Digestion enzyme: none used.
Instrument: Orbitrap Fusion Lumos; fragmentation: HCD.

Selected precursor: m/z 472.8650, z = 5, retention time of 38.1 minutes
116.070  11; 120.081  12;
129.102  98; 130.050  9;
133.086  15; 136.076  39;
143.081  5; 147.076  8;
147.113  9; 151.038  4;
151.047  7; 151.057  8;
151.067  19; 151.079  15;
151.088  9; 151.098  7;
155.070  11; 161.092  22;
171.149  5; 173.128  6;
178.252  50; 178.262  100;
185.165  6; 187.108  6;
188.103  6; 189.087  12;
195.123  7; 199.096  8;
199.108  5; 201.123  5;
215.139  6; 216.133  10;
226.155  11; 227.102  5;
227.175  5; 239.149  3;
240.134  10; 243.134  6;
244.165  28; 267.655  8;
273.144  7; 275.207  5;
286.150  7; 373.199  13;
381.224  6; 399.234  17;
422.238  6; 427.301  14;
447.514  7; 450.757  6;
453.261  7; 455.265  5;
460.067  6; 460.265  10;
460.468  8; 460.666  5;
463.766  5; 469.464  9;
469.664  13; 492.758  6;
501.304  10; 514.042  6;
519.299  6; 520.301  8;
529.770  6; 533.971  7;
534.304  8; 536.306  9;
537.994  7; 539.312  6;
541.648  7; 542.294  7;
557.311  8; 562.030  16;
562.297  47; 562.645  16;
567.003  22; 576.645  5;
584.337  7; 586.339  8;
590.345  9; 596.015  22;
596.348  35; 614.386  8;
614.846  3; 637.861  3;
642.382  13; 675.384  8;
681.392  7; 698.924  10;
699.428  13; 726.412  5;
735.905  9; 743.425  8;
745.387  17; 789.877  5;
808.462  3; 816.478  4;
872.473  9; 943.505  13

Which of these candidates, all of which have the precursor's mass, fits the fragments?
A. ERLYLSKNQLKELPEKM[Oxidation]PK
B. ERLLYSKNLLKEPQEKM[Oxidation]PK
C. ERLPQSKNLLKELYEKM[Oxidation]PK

Pick A, ERLYLSKNQLKELPEKM[Oxidation]PK.

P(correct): 99%
Assigned peaks:
- 129.10: y1-H2O
- 562.30: b4
- 136.08: imm(Y)
- 244.17: y2
- 745.39: y6
- 399.23: b3
- 562.65: y14+++
- 373.20: y6++
- 469.66: parent-NH3^5 13C
- 226.16: y2-H2O
- 460.27: parent-CH4SO^5 13C
- 469.46: parent-NH3^5
- 147.11: y1
- 735.91: y12++
- 534.30: a4
- 675.38: b5
- 460.47: parent-CH4SO^5 13C2
- 584.34: y5-CH4SO
- 286.15: b2
- 681.39: y6-CH4SO
- 519.30: y4
- 381.22: b3-H2O
- 539.31: b13+++
- 460.07: parent-CH4SO^5
- 460.67: parent-CH4SO^5 13C3
- 808.46: b13++
- 614.85: y10++
Likely interfering peptide: TSSSKLLVKAEELEKPK/4 at m/z 472.52, with b2 189.09, y4 501.30, y5 614.39, y6 743.43, b8 816.48, y7 872.47, y8 943.51